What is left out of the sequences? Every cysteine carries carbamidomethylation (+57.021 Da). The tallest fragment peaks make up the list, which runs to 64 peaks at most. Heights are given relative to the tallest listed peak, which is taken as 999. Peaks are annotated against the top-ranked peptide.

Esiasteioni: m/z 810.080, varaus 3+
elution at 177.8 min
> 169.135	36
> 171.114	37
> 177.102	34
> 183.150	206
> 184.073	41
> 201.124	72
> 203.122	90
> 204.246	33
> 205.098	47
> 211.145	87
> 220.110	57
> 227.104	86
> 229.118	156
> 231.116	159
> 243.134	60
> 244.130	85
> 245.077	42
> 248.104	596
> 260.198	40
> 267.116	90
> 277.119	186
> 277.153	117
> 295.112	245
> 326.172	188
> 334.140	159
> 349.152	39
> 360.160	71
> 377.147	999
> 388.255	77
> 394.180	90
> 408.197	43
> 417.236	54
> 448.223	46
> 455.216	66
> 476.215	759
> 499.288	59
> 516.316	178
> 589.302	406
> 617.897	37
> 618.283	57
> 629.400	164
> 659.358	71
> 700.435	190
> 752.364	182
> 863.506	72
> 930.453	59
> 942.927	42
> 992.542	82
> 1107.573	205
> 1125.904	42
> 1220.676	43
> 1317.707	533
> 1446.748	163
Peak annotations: y2 +LK = 260.20 | y3 +Q = 388.26 | y4 +Q = 516.32 | y5 +I = 629.40 | y6 +A = 700.44 | y7 +Y = 863.51 | y8 +E = 992.54 | y9 +D = 1107.57 | y11 +PI = 1317.71 | y11^2+ = 659.36 | y12 +E = 1446.75 | b2 +(+43.01)-GF = 248.10 | b3 +E = 377.15 | b4 +V = 476.22 | b5 +L = 589.30 | b6 +Y = 752.36 | y4-NH3 = 499.29 | a2 = 220.11 | a3 = 349.15 | a4 = 448.22 | PI-CO internal = 183.15 | EV-CO internal = 201.12 | MV-CO internal = 203.12 | PI internal = 211.15 | EP internal = 227.10 | EV internal = 229.12 | MV internal = 231.12 | DE internal = 245.08 | YM-CO internal = 267.12 | FE internal = 277.12 | YM internal = 295.11 | VEP internal = 326.17 | MVE internal = 360.16 | YMV internal = 394.18 | LYM internal = 408.20 | EPID internal = 455.22 | PIDEY internal = 618.28
Potential peptides:
- (+43.01)-GFEVLYMVEPIDEYAIQQLK (strong, 90%)
Elemental formula: C112H170N24O34S | Theoretical neutral mass: 2427.2032 Da | Explained intensity: 88% | Cleavages seen: 15 of 19 | Order taken from the database: G1-F2, M7-V8, P10-I11, L19-K20

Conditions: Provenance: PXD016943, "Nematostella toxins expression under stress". The origin of the sample is Nematostella vectensis. Sample conditions: material: whole polyps (3 females pooled); strain: North Carolina population; treatment: control (20 °C, normal conditions). The proteins had been digested by trypsin. The fragmentation method was HCD, and the measurements were made on Q Exactive.